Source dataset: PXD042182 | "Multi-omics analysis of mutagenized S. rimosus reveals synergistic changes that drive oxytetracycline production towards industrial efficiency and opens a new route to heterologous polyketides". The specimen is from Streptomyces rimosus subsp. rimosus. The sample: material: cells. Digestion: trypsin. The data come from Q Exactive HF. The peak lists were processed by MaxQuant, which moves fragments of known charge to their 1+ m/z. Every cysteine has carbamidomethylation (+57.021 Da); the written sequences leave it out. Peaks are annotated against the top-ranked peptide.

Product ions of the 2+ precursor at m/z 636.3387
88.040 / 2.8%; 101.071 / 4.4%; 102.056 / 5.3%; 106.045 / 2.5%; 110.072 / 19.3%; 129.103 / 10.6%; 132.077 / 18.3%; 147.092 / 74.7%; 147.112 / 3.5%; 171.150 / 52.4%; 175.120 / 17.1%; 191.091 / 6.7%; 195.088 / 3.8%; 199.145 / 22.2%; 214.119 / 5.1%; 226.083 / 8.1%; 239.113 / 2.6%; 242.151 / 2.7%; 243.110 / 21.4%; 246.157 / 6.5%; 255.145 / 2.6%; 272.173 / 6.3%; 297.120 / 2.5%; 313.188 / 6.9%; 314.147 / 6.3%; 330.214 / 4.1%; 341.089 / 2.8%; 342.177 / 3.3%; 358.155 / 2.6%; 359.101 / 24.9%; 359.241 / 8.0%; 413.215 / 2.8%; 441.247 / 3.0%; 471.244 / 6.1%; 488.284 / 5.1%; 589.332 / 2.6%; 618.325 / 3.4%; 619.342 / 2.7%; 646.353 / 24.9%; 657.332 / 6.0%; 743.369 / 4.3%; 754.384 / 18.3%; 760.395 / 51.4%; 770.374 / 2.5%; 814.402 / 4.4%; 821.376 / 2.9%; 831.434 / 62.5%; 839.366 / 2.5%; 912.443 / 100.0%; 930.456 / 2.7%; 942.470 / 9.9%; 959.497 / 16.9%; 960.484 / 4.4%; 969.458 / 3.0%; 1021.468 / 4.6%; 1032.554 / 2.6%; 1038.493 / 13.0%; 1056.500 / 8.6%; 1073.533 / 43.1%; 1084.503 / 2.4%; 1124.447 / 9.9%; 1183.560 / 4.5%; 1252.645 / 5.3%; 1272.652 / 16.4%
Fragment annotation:
mz,ion
101.071,Q immonium
102.056,E immonium
171.150,a2
175.120,y1
199.145,b2
214.119,int. VN
243.110,int. NQ
246.157,y2
313.188,b3
314.147,int. NQA
342.177,int. VNQ
359.241,y3
413.215,int. VNQA
441.247,b4
471.244,y9-H2O²⁺
488.284,y4
589.332,y5
646.353,y6
743.369,y7-NH3
760.395,y7
814.402,y8-NH3
831.434,y8
942.470,y9-NH3
959.497,y9
1073.533,y10
ID: VVNQANGTELAR
Confidence in the match: almost certain, 99%
Lower-ranked matches: none
Monoisotopic mass: 1270.6630 Da
Error: -0.1 ppm
Share of listed intensity explained: 49%
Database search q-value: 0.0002